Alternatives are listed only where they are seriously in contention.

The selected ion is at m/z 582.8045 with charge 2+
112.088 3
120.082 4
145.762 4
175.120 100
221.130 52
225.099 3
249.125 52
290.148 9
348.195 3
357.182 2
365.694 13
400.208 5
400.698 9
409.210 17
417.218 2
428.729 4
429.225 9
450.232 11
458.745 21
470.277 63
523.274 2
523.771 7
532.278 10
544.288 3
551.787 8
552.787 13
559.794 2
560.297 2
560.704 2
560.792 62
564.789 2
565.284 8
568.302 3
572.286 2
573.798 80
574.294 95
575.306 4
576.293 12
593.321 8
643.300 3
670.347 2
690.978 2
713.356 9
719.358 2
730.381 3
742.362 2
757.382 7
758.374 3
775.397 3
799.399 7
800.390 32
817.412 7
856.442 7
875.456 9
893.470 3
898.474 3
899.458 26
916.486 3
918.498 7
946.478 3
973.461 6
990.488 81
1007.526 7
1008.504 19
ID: TFVSHFRDR
Estimated probability: 99%
Intensity explained: 75% | Taxon: Homo sapiens | Observed mass: 1163.594 Da
Annotation: imm R-17 (112.088), imm F (120.082), y1 (175.120), a2 (221.130), int. SH (225.099), b2 (249.125), y2 (290.148), b3 (348.195), y5-17^2+ (357.182), y5^2+ (365.694), y6-18^2+ (400.208), y6-17^2+ (400.698), y6^2+ (409.210), b4-18 (417.218), y3-17 (429.225), y7-17^2+ (450.232), y7^2+ (458.745), y8-18^2+ (523.274), y8-17^2+ (523.771), y8^2+ (532.278), b5 (572.286), prec-18^2+ (573.798), prec-17^2+ (574.294), y4-18 (575.306), y4-17 (576.293), y4 (593.321), y5-17 (713.356), b6 (719.358), y5 (730.381), y6-18 (799.399), y6-17 (800.390), y6 (817.412), b7 (875.456), y7-18 (898.474), y7-17 (899.458), y7 (916.486), b8-17 (973.461), b8 (990.488)

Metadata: This one is from Homo sapiens. Enzyme used for proteolysis: trypsin. The method of fragmentation was HCD.